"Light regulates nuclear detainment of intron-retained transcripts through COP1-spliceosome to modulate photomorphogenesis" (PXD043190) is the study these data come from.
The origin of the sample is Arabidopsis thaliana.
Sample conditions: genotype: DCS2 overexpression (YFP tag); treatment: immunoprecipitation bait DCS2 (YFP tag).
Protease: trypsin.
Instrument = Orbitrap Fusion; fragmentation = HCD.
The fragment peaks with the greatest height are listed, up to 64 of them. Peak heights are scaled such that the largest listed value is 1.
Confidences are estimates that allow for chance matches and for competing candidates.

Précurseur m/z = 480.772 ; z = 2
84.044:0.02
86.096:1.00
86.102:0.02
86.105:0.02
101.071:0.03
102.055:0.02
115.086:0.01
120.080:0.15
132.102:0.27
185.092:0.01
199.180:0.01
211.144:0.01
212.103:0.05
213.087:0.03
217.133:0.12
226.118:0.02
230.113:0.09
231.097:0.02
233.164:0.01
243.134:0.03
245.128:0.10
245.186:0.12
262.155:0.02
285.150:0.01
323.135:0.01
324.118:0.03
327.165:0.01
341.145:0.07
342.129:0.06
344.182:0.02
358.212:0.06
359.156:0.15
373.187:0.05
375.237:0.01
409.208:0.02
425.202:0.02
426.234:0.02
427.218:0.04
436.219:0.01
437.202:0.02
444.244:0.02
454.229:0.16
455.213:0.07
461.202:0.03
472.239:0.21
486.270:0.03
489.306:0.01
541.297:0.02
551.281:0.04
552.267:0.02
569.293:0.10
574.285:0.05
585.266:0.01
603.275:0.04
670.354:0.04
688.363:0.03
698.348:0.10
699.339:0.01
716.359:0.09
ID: QTELPFLL 0.99
Chemical formula: C46H73N9O13 | Theoretical neutral mass: 959.5328 Da | Share of listed intensity explained: 85% | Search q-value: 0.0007 | Precursor neutral mass: 959.529 Da | Specificity: one end was not made by the enzyme | Order not fixed by the main ion series: Q1-T2
Peak annotations:
ion	m/z
E-H2O immonium	84.04
L/I immonium	86.10
a1+	101.07
E immonium	102.06
F immonium	120.08
y1+	132.10
LP internal	211.14
b2-H2O+	212.10
b2-NH3+	213.09
PF-CO internal	217.13
b2+	230.11
TE internal	231.10
EL internal	243.13
PF internal	245.13
y2+	245.19
b3-H2O+	341.15
b3-NH3+	342.13
TEL internal	344.18
LPF internal	358.21
b3+	359.16
a4+	444.24
b4-H2O+	454.23
b4-NH3+	455.21
b4+	472.24
y4+	489.31
a5+	541.30
b5-H2O+	551.28
b5-NH3+	552.27
b5+	569.29
a6+	688.36
b6-H2O+	698.35
b6-NH3+	699.34
b6+	716.36